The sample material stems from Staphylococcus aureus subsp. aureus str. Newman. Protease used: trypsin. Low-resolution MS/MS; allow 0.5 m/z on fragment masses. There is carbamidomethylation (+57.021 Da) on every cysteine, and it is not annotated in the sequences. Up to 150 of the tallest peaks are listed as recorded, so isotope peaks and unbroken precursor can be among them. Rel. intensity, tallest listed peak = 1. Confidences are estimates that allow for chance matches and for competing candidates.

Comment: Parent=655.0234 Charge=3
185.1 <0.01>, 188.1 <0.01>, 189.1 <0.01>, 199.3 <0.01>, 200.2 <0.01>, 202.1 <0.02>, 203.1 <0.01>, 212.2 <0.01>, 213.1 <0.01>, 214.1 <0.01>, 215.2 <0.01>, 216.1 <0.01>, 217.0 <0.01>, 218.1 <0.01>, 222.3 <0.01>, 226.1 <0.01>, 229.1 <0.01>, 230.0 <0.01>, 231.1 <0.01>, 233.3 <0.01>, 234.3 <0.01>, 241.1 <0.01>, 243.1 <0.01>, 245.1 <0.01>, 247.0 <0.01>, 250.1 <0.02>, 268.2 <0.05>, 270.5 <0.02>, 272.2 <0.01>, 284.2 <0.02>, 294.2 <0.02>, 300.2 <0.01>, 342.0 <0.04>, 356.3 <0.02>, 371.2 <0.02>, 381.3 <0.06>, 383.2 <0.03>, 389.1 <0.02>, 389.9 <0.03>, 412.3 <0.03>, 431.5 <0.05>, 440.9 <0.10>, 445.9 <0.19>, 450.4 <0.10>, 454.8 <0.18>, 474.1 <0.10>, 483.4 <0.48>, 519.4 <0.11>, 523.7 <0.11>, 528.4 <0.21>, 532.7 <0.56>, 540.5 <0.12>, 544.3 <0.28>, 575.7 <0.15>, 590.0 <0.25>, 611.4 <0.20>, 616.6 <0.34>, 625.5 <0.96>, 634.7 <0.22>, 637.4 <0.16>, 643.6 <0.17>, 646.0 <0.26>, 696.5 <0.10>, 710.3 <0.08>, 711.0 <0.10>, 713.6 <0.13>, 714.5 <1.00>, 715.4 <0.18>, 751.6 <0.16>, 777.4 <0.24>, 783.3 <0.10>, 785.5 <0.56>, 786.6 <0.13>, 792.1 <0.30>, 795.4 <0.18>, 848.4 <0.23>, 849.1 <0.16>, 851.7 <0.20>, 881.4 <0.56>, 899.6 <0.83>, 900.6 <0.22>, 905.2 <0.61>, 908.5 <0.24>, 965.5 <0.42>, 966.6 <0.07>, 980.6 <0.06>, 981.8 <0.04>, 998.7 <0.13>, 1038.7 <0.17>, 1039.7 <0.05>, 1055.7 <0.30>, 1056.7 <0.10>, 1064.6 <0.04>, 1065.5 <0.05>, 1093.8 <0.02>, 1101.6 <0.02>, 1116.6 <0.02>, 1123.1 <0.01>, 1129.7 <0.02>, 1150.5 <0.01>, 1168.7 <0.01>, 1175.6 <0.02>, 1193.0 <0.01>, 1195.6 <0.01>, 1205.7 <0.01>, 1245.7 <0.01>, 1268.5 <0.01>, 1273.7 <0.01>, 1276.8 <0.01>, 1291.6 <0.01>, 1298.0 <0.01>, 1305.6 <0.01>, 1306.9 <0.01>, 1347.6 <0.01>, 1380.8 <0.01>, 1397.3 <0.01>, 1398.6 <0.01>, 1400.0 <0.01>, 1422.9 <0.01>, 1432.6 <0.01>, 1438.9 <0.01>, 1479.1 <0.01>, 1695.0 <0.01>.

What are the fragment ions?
{"268.2": "y2 +LK[+8.0142]", "381.3": "y3 +L", "544.3": "y4 +Y", "714.5": "y6 +GL", "785.5": "y7 +A", "899.6": "y8 +N", "450.4": "y8++", "998.7": "y9 +V", "1055.7": "y10 +G", "528.4": "y10++", "611.4": "b6", "795.4": "b8 +PS", "908.5": "b9 +I", "454.8": "b9++", "965.5": "b10 +G", "483.4": "b10++", "1064.6": "b11 +V", "532.7": "b11++", "590.0": "b12++ +N", "625.5": "b13++ +A", "710.3": "b15++ +GL", "792.1": "b16++ +Y", "848.4": "b17++ +L", "905.2": "b18++ +L", "696.5": "y6-H2O", "777.4": "b8-H2O", "445.9": "b9-H2O++", "616.6": "b13-H2O++", "715.4": "y6 M+1", "786.6": "y7 M+1", "900.6": "y8 M+1", "966.6": "b10 M+1", "1056.7": "y10 M+1"}

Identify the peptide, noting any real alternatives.
1. AVHGMDPSIGVNAGLYLLK[+8.0142]	near certain

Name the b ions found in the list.
b6, b8, b9, b10, b11, b12, b13, b15, b16, b17 and b18.